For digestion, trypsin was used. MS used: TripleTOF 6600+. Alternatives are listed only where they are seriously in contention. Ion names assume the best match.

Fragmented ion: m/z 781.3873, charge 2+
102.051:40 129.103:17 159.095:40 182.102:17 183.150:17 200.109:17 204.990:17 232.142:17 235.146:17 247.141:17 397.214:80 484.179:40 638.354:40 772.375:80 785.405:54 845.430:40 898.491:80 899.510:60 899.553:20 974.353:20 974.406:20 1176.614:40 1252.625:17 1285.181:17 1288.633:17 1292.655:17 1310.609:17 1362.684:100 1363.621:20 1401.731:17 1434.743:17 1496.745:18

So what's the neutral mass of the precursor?
It comes to 1560.760 Da, via (m/z − 1.00728) × 2.

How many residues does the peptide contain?
Residue count: 12.

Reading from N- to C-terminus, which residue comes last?
K = lysine.

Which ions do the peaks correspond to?
1362.684 = y10, 397.214 = y3, 772.375 = precursor-H2O^2+, 898.491 = y7, 785.405 = y6, 1176.614 = y9, 159.095 = immonium W, 484.179 = b4-NH3, 638.354 = y5, 129.103 = y1-H2O, 1310.609 = b10-H2O

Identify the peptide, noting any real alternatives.
QAWDYIFQLYSK, 0.99

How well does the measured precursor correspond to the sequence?
Error -0.8 ppm vs. calculated m/z 781.3879.

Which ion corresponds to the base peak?
The peak at m/z 1362.684 is the ion y10, which here means the last 10 residues (WDYIFQLYSK), charge 1+.